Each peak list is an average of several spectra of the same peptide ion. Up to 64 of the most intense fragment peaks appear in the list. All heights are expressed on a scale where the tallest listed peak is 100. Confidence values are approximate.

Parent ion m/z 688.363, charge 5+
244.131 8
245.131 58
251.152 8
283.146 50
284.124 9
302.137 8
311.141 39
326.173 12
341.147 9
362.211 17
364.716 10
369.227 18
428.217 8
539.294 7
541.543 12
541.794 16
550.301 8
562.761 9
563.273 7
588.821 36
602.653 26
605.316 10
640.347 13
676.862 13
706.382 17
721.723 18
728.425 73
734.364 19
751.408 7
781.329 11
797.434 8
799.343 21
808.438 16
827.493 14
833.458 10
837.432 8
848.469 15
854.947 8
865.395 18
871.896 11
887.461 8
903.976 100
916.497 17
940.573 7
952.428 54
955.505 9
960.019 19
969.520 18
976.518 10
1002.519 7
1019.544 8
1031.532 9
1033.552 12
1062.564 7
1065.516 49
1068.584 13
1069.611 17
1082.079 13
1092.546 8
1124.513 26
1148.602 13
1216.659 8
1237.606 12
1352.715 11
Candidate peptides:
1. ATEAAVSKEFGLAPFLPDQIHFVHSQELLSR (90%)
Formula: C157H241N41O46; Theoretical neutral mass: 3436.7779 Da; Share of listed intensity explained: 19%; Cleavages seen: 11 of 30; Order not fixed by the main ion series: A1-E3, A4-E9, F10-A13, Q19-I20, H21-F22, H24-R31
Peak assignments: 969.520 = y8 | 1068.584 = y9 | 1352.715 = y11 | 676.862 = y11^2 | 797.434 = y13^2 | 854.947 = y14^2 | 602.653 = y15^3 | 960.019 = y16^2 | 640.347 = y16^3 | 1033.552 = y17^2 | 1082.079 = y18^2 | 721.723 = y18^3 | 302.137 = b3 | 887.461 = b9 | 284.124 = b3-18 | 326.173 = LPD internal | 341.147 = PDQ internal

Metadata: Sample species: Escherichia coli. Fragmentation mode: HCD.